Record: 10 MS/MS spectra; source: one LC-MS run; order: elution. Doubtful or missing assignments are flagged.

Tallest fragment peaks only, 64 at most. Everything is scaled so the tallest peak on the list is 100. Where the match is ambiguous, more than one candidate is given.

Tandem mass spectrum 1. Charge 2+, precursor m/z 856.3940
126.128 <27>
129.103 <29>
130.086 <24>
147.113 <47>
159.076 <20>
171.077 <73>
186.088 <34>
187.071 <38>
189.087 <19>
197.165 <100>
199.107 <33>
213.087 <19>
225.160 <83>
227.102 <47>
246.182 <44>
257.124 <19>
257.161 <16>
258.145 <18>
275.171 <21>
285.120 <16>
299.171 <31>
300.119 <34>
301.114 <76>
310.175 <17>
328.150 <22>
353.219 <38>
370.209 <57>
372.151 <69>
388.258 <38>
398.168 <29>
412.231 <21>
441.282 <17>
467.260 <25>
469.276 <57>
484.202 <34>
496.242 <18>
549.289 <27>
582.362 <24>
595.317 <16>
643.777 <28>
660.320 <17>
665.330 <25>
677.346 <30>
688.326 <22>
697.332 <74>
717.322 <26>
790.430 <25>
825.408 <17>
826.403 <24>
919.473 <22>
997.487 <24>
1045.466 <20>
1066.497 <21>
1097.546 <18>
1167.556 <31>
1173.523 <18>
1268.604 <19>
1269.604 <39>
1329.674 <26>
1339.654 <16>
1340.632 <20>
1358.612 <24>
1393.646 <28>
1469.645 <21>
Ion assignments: y1 (147.113), y2 (310.175), y4 (496.242), y7 (826.403), y10 (1097.546), y12 (1269.604), y13 (1340.632), b2 (187.071), b3 (301.114), b4 (372.151), y1-H2O (129.103), y1-NH3 (130.086), y14-H2O (1393.646), y14-H2O++ (697.332), a2 (159.076), int(ANA) (257.124)
Interpretation: DANAAGDVTATQTN[+0.9840]AYK
Posterior probability: 80%
Probable second peptide in the scan: STEPETM[+15.9949]EIQTSDVK (2+), giving b2 (189.087), y2 (246.182), y5 (549.289), y6 (677.346), y7 (790.430), y8 (919.473), y10 (1167.556)

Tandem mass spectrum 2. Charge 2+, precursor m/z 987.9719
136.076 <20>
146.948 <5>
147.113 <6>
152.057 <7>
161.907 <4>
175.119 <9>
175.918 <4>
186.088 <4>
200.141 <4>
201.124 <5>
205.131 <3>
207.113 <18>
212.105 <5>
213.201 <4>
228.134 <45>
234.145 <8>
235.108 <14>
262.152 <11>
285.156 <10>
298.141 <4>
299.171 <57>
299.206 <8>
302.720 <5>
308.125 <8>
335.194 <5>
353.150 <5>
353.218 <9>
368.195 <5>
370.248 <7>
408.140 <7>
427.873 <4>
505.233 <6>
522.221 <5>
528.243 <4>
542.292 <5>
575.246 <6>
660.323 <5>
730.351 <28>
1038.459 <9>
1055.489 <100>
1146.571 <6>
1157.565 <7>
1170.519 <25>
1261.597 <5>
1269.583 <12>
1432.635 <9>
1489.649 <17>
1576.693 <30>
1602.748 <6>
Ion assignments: y1 (175.119), y2 (262.152), y4 (505.233), y6 (730.351), y9 (1055.489), y9++ (528.243), y10 (1170.519), y11 (1269.583), y12 (1432.635), y13 (1489.649), y14 (1576.693), b2 (228.134), b3 (299.171), b6 (542.292), y9-NH3 (1038.459), a2 (200.141), int(NA) (186.088), int(NAV) (285.156), int(SGY) (308.125), immonium Y (136.076)
Interpretation: LNAVSGYVDPNNPQNESR as its M+1 isotope
Posterior probability: 99%
Residues the ladder does not order: L1-N2, P10-N12, P13-Q14, N15-E16

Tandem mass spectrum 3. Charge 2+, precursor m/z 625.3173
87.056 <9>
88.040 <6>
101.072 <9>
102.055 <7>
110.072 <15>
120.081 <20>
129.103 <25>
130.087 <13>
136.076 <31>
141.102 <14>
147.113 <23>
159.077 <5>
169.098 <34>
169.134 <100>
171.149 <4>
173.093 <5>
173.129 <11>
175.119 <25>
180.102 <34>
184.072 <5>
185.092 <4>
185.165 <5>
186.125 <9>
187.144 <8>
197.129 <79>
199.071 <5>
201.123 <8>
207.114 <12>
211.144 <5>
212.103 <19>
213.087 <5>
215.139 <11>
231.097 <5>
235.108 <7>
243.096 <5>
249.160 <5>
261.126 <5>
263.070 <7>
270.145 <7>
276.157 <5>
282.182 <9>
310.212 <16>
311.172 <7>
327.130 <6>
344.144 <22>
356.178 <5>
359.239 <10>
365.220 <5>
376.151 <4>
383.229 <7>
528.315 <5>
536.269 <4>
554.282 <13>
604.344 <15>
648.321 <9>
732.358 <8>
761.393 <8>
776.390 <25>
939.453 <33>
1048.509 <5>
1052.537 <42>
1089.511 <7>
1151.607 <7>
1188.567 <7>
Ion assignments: y1 (175.119), y6 (761.393), y9 (1048.509), b2 (201.123), a2 (173.129), immonium D (88.040), immonium E (102.055)
Interpretation: VTDTAIAEIC[+57.0215]R as its M+1 isotope
Posterior probability: 60%
Other contenders: PSSSRGSARGMR as its M+1 isotope 5%
The evidence is split between these peptides.

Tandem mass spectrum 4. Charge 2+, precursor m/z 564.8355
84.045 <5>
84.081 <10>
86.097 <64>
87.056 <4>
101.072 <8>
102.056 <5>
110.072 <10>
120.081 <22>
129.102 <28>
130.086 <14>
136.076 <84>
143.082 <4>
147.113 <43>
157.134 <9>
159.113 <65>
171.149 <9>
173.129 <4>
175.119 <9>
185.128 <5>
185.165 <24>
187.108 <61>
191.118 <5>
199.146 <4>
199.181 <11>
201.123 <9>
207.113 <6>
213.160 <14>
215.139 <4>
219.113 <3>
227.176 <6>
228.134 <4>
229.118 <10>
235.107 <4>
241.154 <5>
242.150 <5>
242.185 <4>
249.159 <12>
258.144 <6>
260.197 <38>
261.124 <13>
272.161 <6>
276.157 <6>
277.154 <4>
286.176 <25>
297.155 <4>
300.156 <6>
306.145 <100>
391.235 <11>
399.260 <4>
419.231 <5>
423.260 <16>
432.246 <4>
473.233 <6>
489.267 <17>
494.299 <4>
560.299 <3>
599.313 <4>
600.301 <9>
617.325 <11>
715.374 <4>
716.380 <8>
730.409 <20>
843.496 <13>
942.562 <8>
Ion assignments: y1 (147.113), y2 (276.157), y4 (432.246), y5 (489.267), y6 (617.325), y7 (730.409), y8 (843.496), y9 (942.562), b2 (187.108), b3 (286.176), b4 (399.260), y1-H2O (129.102), y1-NH3 (130.086), y2-H2O (258.144), y6-H2O (599.313), y6-NH3 (600.301), a2 (159.113), int(VV-CO) (171.149), int(VL-CO) (185.165), int(VV) (199.146), int(LL-CO) (199.181), int(VE-CO) (201.123), int(VL) (213.160), int(LL) (227.176), int(VE) (229.118), int(LQ) (242.150), immonium E-H2O (84.045), immonium K-NH3 (84.081), immonium L/I (86.097), immonium Q (101.072), immonium E (102.056)
Interpretation: SVVLLQGGVEK
Posterior probability: 99%
Precursor mass error: +1.3 ppm; Residues the ladder does not order: S1-V2, G8-V9

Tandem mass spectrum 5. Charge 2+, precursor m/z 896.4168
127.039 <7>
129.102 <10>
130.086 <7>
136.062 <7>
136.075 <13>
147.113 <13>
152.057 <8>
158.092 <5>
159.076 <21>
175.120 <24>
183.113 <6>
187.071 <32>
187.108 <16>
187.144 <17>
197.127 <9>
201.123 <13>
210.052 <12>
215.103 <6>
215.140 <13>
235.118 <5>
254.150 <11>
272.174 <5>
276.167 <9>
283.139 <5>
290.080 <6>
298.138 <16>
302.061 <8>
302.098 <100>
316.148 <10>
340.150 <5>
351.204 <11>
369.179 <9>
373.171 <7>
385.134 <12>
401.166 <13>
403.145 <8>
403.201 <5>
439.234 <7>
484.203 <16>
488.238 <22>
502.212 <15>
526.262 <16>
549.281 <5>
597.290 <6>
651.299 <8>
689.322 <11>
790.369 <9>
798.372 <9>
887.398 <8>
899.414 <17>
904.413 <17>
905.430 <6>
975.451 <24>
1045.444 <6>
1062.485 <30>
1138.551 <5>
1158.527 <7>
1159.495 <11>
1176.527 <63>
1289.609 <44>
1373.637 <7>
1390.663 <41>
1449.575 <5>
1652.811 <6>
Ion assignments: y1 (175.120), y2 (276.167), y3 (439.234), y4 (526.262), y5 (689.322), y6 (790.369), y7 (904.413), y8 (975.451), y8++ (488.238), y9 (1062.485), y10 (1176.527), y11 (1289.609), y12 (1390.663), b2 (187.071), b3 (302.098), b4 (401.166), b5 (502.212), b9 (887.398), y1-NH3 (158.092), y9-NH3 (1045.444), y10-H2O (1158.527), y10-NH3 (1159.495), y12-NH3 (1373.637), b5-H2O (484.203), b6-H2O (597.290), b8-H2O (798.372), a2 (159.076), a4 (373.171), int(VT-H2O) (183.113), int(DV-CO) (187.108), int(TL-CO) (187.144), int(TL-H2O) (197.127), int(VT) (201.123), int(DV) (215.103), int(TL) (215.140), int(DVT-H2O) (298.138), int(DVT) (316.148), immonium Y (136.075)
Interpretation: DADVTLNSANTYSYTR as its M+1 isotope
Posterior probability: 99%
Residues the ladder does not order: D1-A2

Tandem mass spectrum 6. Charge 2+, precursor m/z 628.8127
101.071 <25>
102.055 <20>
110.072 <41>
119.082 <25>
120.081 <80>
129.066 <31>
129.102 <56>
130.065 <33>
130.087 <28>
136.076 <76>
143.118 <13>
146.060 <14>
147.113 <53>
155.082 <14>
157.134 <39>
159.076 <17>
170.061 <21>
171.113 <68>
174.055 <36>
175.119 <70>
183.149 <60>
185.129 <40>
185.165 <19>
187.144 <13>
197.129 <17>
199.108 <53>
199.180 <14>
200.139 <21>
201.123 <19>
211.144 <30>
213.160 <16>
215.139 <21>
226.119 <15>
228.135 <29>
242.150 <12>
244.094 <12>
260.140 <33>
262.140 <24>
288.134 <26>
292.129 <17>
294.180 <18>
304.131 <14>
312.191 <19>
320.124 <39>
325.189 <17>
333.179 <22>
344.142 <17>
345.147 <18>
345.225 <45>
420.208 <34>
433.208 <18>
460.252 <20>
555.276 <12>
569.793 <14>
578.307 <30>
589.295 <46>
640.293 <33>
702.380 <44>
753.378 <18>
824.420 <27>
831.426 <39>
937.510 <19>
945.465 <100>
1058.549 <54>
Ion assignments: y1 (147.113), y2 (262.140), y3 (333.179), y4 (420.208), y6 (640.293), y7 (753.378), y8 (824.420), y9 (937.510), b2 (320.124), b3 (433.208), y1-H2O (129.102), y1-NH3 (130.087), y9-H2O++ (460.252), a2 (292.129), int(AIG) (242.150), immonium Y (136.076)
Interpretation: TW[+31.9898]LAIGYSADK
Posterior probability: 90%
Precursor mass error: +1.9 ppm; Residues the ladder does not order: T1-W2, G6-Y7

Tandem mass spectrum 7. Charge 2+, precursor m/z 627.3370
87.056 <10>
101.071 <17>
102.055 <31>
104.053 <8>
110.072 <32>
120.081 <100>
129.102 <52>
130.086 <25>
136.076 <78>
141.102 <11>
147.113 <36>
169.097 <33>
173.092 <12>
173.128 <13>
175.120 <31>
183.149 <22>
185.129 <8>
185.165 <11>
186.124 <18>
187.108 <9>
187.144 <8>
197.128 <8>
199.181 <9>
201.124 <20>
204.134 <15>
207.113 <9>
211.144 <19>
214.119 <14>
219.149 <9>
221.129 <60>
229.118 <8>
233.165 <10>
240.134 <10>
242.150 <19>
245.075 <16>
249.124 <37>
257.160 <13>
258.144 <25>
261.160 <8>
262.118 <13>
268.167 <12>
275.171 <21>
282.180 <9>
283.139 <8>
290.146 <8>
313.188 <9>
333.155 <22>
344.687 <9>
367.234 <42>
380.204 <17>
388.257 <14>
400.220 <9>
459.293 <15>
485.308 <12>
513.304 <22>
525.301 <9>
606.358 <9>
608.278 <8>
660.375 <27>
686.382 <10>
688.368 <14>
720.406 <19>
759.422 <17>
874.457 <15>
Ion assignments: y1 (147.113), y2 (204.134), y5++ (290.146), b2 (249.124), y1-H2O (129.102), y1-NH3 (130.086), y2-H2O (186.124), y2-NH3 (187.108), y5-CH4SO++ (258.144), a2 (221.129), int(IQA) (313.188), immonium Q (101.071), immonium E (102.055), immonium M (104.053), immonium F (120.081)
Interpretation: TFIQALEM[+15.9949]VGK as its M+1 isotope
Posterior probability: 45%

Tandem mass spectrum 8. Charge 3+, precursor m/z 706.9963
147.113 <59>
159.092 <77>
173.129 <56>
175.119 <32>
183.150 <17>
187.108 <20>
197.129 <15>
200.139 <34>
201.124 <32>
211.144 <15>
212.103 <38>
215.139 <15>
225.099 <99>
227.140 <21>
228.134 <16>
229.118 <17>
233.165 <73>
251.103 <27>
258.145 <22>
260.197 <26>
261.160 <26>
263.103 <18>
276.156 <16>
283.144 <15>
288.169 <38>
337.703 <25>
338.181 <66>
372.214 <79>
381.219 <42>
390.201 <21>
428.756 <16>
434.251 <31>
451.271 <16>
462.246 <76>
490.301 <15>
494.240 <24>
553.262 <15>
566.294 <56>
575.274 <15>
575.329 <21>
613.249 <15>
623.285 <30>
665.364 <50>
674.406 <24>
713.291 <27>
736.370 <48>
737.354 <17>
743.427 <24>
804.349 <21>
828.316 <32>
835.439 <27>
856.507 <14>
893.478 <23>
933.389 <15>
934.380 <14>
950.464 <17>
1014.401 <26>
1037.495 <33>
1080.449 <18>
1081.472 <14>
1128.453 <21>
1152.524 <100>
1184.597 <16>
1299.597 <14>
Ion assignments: y1 (147.113), y2 (276.156), y3 (390.201), y4 (553.262), y5 (713.291), y6 (828.316), y7 (1014.401), y8 (1128.453), y9++ (613.249), b2 (225.099), b3 (338.181), b4 (451.271), b5 (566.294), b6 (665.364), b8 (893.478), y2-H2O (258.145), immonium W (159.092)
Interpretation: SHILDVLDPNWDC[+57.0215]YNEK as its M+1 isotope
Posterior probability: 99%
Residues the ladder does not order: S1-H2, L7-D8

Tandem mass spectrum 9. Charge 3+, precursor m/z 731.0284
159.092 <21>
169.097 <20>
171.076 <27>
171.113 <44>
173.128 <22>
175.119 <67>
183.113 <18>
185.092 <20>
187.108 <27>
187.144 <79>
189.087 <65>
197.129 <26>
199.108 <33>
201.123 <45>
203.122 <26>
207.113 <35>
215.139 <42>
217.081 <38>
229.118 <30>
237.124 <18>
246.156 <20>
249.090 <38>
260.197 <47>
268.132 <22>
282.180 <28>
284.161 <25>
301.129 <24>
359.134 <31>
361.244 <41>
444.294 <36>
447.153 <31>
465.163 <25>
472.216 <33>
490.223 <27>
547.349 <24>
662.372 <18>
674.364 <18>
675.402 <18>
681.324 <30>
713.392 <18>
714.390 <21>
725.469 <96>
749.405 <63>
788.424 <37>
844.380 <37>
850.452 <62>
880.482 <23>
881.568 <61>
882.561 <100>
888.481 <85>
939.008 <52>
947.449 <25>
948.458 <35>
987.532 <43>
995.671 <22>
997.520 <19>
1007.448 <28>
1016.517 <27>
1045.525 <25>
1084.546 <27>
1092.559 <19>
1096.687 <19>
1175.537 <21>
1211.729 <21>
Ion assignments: y2 (260.197), y3 (361.244), y5 (547.349), y6 (662.372), y7 (749.405), y8 (850.452), y9 (997.520), y10 (1084.546), b2 (229.118), b6 (681.324), b7 (844.380), b8 (1007.448), b10-H2O (1175.537), a2 (201.123)
Interpretation: IDDSIHYYVSFTSDSVTIK as its M+1 isotope
Posterior probability: 99%
Residues the ladder does not order: I1-D2, D3-H6, S15-V16, I18-K19

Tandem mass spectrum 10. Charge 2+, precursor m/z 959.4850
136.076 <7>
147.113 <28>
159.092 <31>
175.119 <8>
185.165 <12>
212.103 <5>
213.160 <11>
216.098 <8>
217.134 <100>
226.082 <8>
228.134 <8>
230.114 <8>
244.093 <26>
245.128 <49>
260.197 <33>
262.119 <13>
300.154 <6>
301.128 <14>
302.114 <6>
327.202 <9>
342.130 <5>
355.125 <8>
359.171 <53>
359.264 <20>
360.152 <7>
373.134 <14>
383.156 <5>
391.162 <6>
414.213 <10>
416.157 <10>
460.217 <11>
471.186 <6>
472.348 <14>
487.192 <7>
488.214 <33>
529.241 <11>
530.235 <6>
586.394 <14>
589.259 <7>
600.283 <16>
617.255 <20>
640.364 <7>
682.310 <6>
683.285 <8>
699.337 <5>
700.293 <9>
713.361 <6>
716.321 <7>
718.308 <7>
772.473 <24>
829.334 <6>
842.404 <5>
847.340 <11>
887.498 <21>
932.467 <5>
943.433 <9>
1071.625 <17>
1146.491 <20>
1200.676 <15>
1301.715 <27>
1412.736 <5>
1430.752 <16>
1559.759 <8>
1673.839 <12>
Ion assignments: y1 (147.113), y2 (260.197), y3 (359.264), y4 (472.348), y5 (586.394), y6 (772.473), y7 (887.498), y9 (1071.625), y10 (1200.676), y11 (1301.715), y12 (1430.752), y14 (1673.839), b2 (245.128), b3 (359.171), b4 (488.214), b5 (617.255), b6 (718.308), b7 (847.340), b10 (1146.491), y12-H2O (1412.736), b4-NH3 (471.186), b6-H2O (700.293), b7-H2O (829.334), a2 (217.134), a4 (460.217), a5 (589.259), int(LV-CO) (185.165), int(LV) (213.160), int(NE-CO) (216.098), int(NE-H2O) (226.082), int(NL) (228.134), int(NE) (244.093), int(FN) (262.119), int(LAD) (300.154), int(WN) (301.128), int(DW) (302.114), int(NLV) (327.202), int(NEE-H2O) (355.125), int(NEE) (373.134), int(FNE) (391.162), int(WNL) (414.213), int(DWN) (416.157), int(ADWN) (487.192), int(DWNL) (529.241), immonium W (159.092)
Interpretation: PFNEETELADWNLVLK
Posterior probability: 99%
Precursor mass error: +1.8 ppm; Residues the ladder does not order: P1-F2, L8-A9

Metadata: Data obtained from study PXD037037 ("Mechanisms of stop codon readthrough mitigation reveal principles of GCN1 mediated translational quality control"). Organisms in this study: Caenorhabditis elegans and Homo sapiens. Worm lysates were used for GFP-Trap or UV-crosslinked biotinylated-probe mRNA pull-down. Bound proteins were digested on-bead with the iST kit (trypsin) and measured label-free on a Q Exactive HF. Digestion: trypsin. For these measurements the instrument was Q Exactive HF and fragmentation was done by HCD.